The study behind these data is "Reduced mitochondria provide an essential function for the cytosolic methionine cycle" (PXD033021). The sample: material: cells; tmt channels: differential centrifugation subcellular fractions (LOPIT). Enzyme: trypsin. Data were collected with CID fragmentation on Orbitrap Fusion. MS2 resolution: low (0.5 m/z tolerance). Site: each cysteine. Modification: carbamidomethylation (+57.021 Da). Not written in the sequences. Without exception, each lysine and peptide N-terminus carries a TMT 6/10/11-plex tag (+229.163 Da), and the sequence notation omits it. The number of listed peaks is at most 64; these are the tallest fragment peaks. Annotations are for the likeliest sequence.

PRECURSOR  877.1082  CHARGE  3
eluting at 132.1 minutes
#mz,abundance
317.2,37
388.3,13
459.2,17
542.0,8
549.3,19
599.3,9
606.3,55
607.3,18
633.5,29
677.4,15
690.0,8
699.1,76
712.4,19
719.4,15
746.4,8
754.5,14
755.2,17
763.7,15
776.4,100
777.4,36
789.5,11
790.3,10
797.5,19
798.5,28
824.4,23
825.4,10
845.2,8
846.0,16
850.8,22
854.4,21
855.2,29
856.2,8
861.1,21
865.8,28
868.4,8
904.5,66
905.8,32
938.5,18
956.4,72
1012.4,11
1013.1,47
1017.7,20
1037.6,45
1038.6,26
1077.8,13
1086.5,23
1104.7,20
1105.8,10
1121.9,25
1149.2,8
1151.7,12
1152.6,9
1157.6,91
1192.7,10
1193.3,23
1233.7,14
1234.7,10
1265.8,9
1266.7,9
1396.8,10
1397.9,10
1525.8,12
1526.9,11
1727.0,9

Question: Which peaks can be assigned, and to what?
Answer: 317.2 [y3 +AAR] | 388.3 [y4 +A] | 459.2 [y5 +A] | 719.4 [y7 +IM[Oxidation]] | 776.4 [y8 +G] | 904.5 [y9 +Q] | 1017.7 [y10 +L] | 1104.7 [y11 +S] | 1233.7 [y12 +E] | 549.3 [b3 +YGV] | 677.4 [b5 +GA] | 824.4 [b6 +F] | 938.5 [b7 +N] | 1037.6 [b8 +V] | 1151.7 [b9 +N] | 1265.8 [b10 +N] | 1396.8 [b11 +M] | 699.1 [b11++] | 1525.8 [b12 +E] | 763.7 [b12++] | 956.4 [b16++] | 1121.9 [b19++ +IM[Oxidation]A] | 1192.7 [b21++ +AA] | 690.0 [b11-H2O++] | 754.5 [b12-H2O++] | 606.3 [y6 or b4] | 1012.4 [y19++ or b17++] | 1086.5 [b18++ or y11-H2O] | 777.4 [y8 M+1] | 825.4 [b6 M+1] | 1038.6 [b8 M+1] | 1105.8 [y11 M+1] | 1152.6 [b9 M+1] | 1234.7 [y12 M+1] | 1266.7 [b10 M+1] | 1397.9 [b11 M+1] | 1526.9 [b12 M+1]

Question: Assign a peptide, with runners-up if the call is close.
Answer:
1. YGVGAFNVNNMESLQGIM[Oxidation]AAAAR	0.99

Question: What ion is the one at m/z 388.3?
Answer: The m/z 388.3 peak is y4, meaning the last 4 residues (AAAR), charge 1+.

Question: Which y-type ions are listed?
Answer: y3, y4, y5, y7, y8, y9, y10, y11 and y12.

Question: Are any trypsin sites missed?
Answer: Missed sites: 0.